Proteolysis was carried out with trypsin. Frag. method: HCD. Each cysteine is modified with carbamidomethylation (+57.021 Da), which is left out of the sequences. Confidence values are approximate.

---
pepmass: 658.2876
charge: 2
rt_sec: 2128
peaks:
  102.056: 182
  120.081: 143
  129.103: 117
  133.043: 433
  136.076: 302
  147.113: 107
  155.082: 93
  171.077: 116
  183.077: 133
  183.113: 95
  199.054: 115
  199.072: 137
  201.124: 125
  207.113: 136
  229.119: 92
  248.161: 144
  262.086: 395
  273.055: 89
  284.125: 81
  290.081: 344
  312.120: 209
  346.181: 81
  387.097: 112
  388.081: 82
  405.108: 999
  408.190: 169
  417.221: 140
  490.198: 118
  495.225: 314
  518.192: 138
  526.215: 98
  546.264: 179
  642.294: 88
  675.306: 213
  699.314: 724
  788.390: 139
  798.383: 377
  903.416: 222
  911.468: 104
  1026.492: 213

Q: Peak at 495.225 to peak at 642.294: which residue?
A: Difference 147.069, in line with phenylalanine (F) (residue mass 147.068).

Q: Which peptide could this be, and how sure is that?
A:
1) CEDLVGFSCTK	99%

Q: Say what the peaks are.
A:
- 102.056: imm E
- 120.081: imm F
- 129.103: y1-18
- 133.043: a1
- 147.113: y1
- 201.124: DL-28 internal
- 229.119: DL internal
- 248.161: y2
- 262.086: a2
- 290.081: b2
- 387.097: b3-18
- 405.108: b3
- 408.190: y3
- 490.198: a4
- 495.225: y4
- 518.192: b4
- 642.294: y5
- 699.314: y6
- 798.383: y7
- 911.468: y8
- 1026.492: y9

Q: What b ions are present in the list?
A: b2, b3 and b4.

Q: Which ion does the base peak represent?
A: It is b3 at m/z 405.108: the first 3 residues (CED), charge 1+.